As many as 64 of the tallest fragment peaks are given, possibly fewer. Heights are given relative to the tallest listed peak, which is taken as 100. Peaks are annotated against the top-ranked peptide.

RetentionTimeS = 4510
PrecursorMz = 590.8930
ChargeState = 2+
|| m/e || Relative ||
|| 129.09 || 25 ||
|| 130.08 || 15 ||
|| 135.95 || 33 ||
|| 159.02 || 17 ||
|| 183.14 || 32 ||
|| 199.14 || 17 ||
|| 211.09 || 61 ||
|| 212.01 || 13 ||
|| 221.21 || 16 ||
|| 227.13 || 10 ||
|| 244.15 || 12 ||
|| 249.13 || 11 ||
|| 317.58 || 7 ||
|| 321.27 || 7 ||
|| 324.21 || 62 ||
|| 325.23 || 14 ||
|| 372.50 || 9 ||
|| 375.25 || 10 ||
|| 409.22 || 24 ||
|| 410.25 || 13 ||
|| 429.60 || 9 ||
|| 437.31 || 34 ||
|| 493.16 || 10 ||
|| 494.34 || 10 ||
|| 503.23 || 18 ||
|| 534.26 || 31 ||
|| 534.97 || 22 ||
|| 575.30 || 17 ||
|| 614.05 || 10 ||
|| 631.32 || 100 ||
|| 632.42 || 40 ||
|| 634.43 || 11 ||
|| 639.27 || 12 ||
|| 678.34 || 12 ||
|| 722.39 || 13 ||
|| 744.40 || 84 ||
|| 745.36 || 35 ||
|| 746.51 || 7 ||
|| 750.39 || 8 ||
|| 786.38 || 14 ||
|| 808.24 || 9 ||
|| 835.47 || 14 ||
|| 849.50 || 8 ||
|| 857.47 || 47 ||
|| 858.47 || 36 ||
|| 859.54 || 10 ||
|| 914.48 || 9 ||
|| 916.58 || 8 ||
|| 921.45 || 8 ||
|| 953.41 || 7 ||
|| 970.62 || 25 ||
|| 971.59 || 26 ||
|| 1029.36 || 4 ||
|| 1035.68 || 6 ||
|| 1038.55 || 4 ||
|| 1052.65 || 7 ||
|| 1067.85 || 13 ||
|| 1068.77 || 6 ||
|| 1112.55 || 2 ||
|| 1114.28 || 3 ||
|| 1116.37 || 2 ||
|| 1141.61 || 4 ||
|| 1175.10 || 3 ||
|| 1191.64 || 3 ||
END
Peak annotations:
mz,ion
129.09,y1-H2O+
183.14,a2+
211.09,b2+
324.21,b3+
409.22,a4+
437.31,b4+
503.23,y4+
534.26,y10++
631.32,y6+
632.42,y6+ isotope
678.34,b7+
744.40,y7+
745.36,y7+ isotope
857.47,y8+
921.45,b9+
953.41,y9-NH3+
970.62,y9+
Proposed peptide: LPLLIGASRLK
Confidence in the match: 0.99
Next best: none
Elemental formula: C55H101N15O13
Matched intensity: 55%
Bonds covered: 7 of 10
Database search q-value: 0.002
Measured neutral mass: 1179.771 Da
Cleavage: one end was not made by the enzyme

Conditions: The biological material was derived from Xenopus laevis. Recorded for this sample: material: egg extract; extract: biotinylated H3.3 N-terminal tail peptide pull-down, streptavidin beads. Protein digestion was performed with trypsin. Which instrument and fragmentation? Orbitrap Fusion and HCD. Fragment tolerance: 0.5 m/z.